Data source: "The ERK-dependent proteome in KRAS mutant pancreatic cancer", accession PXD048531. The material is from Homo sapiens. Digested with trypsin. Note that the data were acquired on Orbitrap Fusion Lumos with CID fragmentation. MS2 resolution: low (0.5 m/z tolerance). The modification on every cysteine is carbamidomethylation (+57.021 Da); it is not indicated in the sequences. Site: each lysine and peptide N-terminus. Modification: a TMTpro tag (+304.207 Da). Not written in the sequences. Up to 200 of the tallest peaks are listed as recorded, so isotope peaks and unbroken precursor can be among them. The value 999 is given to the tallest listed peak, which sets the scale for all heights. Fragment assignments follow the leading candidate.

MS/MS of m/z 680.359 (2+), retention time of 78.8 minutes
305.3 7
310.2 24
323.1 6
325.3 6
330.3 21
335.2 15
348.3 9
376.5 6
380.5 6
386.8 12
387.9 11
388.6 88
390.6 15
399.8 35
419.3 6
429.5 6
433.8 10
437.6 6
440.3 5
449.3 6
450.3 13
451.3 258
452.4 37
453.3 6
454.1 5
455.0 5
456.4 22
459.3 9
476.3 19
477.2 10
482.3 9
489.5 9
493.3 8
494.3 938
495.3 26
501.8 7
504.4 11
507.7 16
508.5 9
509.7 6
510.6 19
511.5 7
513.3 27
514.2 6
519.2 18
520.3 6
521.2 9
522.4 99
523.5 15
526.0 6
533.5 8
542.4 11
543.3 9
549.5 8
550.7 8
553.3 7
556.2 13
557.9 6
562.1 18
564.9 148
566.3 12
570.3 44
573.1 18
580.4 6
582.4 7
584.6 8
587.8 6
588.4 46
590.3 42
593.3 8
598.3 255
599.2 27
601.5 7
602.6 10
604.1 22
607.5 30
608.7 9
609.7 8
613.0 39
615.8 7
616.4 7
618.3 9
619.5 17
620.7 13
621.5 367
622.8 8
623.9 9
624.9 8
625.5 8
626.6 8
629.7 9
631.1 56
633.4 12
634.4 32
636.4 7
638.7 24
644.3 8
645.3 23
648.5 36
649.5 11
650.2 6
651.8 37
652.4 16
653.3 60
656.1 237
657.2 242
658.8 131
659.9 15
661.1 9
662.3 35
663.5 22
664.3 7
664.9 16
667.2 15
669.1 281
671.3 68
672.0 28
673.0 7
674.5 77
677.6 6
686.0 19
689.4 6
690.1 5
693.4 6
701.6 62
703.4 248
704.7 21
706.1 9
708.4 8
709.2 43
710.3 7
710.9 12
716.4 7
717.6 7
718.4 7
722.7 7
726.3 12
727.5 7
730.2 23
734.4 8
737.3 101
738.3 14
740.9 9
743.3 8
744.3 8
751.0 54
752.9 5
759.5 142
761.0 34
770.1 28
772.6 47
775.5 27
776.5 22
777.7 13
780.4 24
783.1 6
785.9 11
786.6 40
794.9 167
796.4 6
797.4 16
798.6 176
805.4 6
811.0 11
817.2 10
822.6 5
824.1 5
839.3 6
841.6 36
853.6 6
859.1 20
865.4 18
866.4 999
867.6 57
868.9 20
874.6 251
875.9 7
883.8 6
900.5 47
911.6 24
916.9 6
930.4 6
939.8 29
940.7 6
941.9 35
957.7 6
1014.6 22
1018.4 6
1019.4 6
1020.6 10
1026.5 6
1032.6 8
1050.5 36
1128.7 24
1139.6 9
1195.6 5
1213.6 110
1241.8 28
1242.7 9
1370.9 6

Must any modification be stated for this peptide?
Modifications to report: none.

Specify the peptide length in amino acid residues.
A total of 9 residues.

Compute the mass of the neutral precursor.
1358.703 Da, which is the difference m/z − 1.00728 multiplied by 2.

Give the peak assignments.
310.2: y2 | 494.3: y4 | 657.2: y5 | 590.3: b3 | 703.4: b4 | 866.4: b5 | 1050.5: b7 | 1213.6: b8 | 671.3: precursor-H2O²⁺ | 495.3: y4 M+1 | 867.6: b5 M+1

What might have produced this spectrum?
DVALYPSYQ
Confidence in the match: 95%

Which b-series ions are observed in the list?
b3, b4, b5, b7 and b8.